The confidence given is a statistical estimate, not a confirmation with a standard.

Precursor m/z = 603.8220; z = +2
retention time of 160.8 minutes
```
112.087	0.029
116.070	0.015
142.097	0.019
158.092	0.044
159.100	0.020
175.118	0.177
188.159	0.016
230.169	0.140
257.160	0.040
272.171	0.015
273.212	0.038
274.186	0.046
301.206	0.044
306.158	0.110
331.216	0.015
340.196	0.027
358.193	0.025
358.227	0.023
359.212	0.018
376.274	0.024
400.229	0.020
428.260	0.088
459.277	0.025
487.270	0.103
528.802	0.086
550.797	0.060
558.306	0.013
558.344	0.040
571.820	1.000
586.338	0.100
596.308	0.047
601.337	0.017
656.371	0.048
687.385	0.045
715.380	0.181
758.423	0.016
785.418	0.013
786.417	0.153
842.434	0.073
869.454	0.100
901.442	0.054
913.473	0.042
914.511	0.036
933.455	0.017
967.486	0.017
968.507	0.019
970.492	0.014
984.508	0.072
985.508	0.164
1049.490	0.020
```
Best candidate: (tmt)-AGEVEAM(ox)VR
Confidence in the match: 0.99
Mods: a TMT 6/10/11-plex tag on the N-terminus and oxidation on M7; Elemental formula: C47[13C]4H88N13[15N]O17S; Theoretical neutral mass: 1205.6277 Da; Precursor mass error: +1.4 ppm; Intensity explained: 72%; Cleavages seen: 8 of 8; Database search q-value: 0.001; From protein: Uncharacterized protein (CHLRE_01g022750v5, A0A2K3E663); Protein positions: 380-388
Assignments:
ion	m/z
parent-CH4SO++	571.820
b5+	715.380
y1+	175.118
b6+	786.417
cleaved tag	230.169
b3+	487.270
b7-CH4SO+	869.454
b4+	586.338
y4-CH4SO+	428.260
y8-CH4SO+	842.434
y6-CH4SO+	656.371
y2+	274.186
a5+	687.385
y1-NH3+	158.092
b1+	301.206
y2-NH3+	257.160
a4+	558.344
a1+	273.212
immonium R-NH3	112.087
a3+	459.277
b2+	358.227
b7+	933.455
a6+	758.423
y7-CH4SO+	785.418

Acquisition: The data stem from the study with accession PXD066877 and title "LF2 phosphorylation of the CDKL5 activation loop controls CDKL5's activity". The sample comes from Chlamydomonas reinhardtii. Conditions of this sample: method: TMT 6-plex, Q Exactive Plus. Protease: trypsin. Fragmentation mode: HCD.